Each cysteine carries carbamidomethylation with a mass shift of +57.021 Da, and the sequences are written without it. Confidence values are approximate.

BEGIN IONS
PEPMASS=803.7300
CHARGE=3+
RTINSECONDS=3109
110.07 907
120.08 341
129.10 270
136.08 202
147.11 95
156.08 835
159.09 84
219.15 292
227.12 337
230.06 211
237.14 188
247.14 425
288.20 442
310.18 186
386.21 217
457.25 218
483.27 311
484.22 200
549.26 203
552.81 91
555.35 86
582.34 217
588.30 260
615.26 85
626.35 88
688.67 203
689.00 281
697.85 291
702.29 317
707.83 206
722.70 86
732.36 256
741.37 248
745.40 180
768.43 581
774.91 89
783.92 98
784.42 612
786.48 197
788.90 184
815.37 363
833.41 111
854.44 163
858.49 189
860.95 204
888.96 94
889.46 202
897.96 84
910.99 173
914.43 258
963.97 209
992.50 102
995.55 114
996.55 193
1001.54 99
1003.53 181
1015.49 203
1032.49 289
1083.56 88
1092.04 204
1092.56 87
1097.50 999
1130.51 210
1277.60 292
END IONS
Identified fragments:
156.08 y1
227.12 y2
484.22 y5
615.26 y6
702.29 y7
815.37 y8
1015.49 y10
1130.51 y11
1277.60 y12
707.83 y13++
914.43 y16++
963.97 y17++
1032.49 y18++
688.67 y18+++
247.14 b2
483.27 b4
582.34 b5
745.40 b6
858.49 b7
995.55 b8
697.85 b11++
741.37 b12++
897.96 b15++
1092.04 b19++
732.36 b12-H2O++
788.90 b13-H2O++
888.96 b15-H2O++
219.15 a2
237.14 int. VH
110.07 imm(H)
120.08 imm(F)
136.08 imm(Y)
689.00 y18+++ iso1
Proposed peptide: VFVHVYIHHFDSILSMGAEAH (confident, 99%)
Mods: none | Molecular formula: C112H161N29O29S | Monoisotopic mass: 2408.1736 Da | Matched intensity: 57% | Bonds covered: 17 of 20 | Residues the ladder does not order: V1-F2, G17-E19

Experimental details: The sample material stems from Homo sapiens. Fragmentation was done with HCD.